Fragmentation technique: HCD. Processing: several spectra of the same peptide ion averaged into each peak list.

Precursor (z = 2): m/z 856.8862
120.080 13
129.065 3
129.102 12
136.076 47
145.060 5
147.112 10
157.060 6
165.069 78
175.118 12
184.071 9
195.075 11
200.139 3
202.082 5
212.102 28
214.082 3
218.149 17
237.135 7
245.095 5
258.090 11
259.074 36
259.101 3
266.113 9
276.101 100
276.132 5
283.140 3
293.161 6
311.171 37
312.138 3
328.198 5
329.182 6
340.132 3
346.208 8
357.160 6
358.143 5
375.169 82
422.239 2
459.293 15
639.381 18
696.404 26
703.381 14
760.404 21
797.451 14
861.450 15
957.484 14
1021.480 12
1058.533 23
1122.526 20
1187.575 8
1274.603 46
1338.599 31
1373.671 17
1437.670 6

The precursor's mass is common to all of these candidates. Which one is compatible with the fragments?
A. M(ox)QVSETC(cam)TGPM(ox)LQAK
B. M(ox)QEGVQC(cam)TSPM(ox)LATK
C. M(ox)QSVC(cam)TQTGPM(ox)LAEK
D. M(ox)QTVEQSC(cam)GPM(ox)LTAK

The peptide is M(ox)QVSETC(cam)TGPM(ox)LQAK (A). Matched b and y ions by option: 13 for A, 3 for B, 3 for C and 4 for D.

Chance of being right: 99%
Marked peaks:
129.102,y1-18
147.112,y1
200.139,y2-18
212.102,b2-64
218.149,y2
245.095,int PM(ox)
258.090,b2-18
259.074,b2-17
276.101,b2
311.171,b3-64
328.198,y3-18
329.182,y3-17
346.208,y3
357.160,b3-18
358.143,b3-17
375.169,b3
459.293,y4
639.381,y6-64
696.404,y7-64
703.381,y6
760.404,y7
797.451,y8-64
861.450,y8
957.484,y9-64
1021.480,y9
1058.533,y10-64
1122.526,y10
1187.575,y11-64
1274.603,y12-64
1338.599,y12
1373.671,y13-64
1437.670,y13